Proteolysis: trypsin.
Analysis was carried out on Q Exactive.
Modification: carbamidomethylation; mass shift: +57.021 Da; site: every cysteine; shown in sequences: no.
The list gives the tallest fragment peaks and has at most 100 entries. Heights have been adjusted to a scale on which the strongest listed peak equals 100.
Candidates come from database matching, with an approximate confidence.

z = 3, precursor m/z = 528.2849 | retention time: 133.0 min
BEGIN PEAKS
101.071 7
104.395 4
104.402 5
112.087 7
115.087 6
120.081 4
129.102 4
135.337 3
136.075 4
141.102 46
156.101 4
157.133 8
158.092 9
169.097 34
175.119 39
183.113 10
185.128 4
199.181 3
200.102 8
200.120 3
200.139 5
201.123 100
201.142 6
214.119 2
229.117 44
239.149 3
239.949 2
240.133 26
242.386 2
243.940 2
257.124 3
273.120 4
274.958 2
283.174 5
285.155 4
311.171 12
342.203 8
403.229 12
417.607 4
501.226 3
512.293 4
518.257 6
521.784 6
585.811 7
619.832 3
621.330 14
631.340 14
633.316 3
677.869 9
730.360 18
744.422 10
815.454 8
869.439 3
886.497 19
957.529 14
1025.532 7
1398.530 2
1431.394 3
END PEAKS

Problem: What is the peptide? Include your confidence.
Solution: DLLAQGVRPCGLGAR
Confidence: secure
Next best: none found

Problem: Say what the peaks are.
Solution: imm(Q) = 101.071; imm(R-NH3) = 112.087; internal LA-CO = 157.133; y1-NH3 = 158.092; y1 = 175.119; internal LA = 185.128; internal AQ = 200.102; y4-NH3 2+ = 200.120; a2 = 201.123; b2 = 229.117; internal AQG = 257.124; internal QGV = 285.155; b3 = 342.203; y10 2+ = 521.784; y11 2+ = 585.811; y12 2+ = 621.330; y6 = 633.316; y13 2+ = 677.869; y7 = 730.360; y8-NH3 = 869.439; y10-NH3 = 1025.532

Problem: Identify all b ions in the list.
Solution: b2 and b3.

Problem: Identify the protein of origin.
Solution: Aminomethyltransferase (gcvT, Q7WP31), residues 215 to 229.